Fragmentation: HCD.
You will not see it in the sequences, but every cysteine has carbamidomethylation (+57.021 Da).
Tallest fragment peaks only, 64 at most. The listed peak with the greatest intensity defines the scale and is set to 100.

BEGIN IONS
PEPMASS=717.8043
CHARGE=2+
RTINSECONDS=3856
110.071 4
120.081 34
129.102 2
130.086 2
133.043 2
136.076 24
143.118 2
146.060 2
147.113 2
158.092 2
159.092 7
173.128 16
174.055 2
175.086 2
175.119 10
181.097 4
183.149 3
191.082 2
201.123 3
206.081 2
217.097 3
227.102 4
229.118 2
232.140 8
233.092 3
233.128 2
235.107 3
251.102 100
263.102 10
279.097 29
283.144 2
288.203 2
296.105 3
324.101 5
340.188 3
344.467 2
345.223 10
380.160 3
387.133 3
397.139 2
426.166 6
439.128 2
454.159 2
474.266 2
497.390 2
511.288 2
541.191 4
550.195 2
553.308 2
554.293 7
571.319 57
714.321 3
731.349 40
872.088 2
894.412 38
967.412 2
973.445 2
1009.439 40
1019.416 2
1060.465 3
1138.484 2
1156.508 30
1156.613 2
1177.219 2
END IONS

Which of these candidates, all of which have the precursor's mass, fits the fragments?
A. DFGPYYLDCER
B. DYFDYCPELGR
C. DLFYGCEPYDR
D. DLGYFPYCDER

B - DYFDYCPELGR. Matched b and y ion counts: 2 for A, 12 for B, 2 for C and 2 for D.

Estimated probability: 99%
Peak assignments: imm. F = 120.08, imm. C(cam) = 133.04, imm. Y = 136.08, y1-17 = 158.09, y1 = 175.12, internal PE = 227.10, y2 = 232.14, internal FD-28 = 235.11, a2 = 251.10, internal FD = 263.10, b2 = 279.10, internal YC-28 = 296.11, internal YC = 324.10, internal PEL = 340.19, y3 = 345.22, internal CPE = 387.13, b3 = 426.17, internal DYC = 439.13, y4 = 474.27, b4 = 541.19, internal YCPE = 550.20, y5-18 = 553.31, y5-17 = 554.29, y5 = 571.32, y6-17 = 714.32, y6 = 731.35, y7 = 894.41, y8 = 1009.44, y9 = 1156.51